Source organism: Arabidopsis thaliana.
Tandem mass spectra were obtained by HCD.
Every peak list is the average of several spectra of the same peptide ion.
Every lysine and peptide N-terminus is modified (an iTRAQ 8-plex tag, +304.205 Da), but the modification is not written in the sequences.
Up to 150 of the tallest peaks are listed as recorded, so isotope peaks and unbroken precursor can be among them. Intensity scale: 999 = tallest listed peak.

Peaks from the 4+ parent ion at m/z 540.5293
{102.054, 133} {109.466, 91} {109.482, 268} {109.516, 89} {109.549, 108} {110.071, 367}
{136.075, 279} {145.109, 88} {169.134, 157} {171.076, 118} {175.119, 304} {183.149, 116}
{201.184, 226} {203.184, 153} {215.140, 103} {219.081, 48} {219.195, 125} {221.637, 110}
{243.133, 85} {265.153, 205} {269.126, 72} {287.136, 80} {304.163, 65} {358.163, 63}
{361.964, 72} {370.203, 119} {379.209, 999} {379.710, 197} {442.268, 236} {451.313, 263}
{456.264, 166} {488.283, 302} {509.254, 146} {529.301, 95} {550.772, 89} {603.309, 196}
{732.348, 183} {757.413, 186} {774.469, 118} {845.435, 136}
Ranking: {"HSIDMETPVLEDALER": 0.99}
Mods: only the fixed ones
Molecular formula: C85[13C]7H151N24[15N]O32S
From protein: Cystine lyase CORI3 (CORI3, Q9SUR6)
Residues: 385-400
Protein's organism: Arabidopsis thaliana
Peaks accounted for: 102.054 [Imm-E], 110.071 [Imm-H], 175.119 [y1], 215.140 [internal LE-CO], 221.637 [b1(2+)], 243.133 [internal LE], 265.153 [b2(2+)], 287.136 [y2-NH3], 304.163 [y2], 358.163 [y6-NH3(2+)], 370.203 [b4-H2O(2+)], 379.209 [b4(2+)], 379.710 [b4(2+) 13C], 442.268 [b1], 488.283 [y4], 509.254 [b6(2+)], 529.301 [b2], 550.772 [b7-H2O(2+)], 603.309 [y5], 732.348 [y6], 757.413 [b4], 845.435 [y7]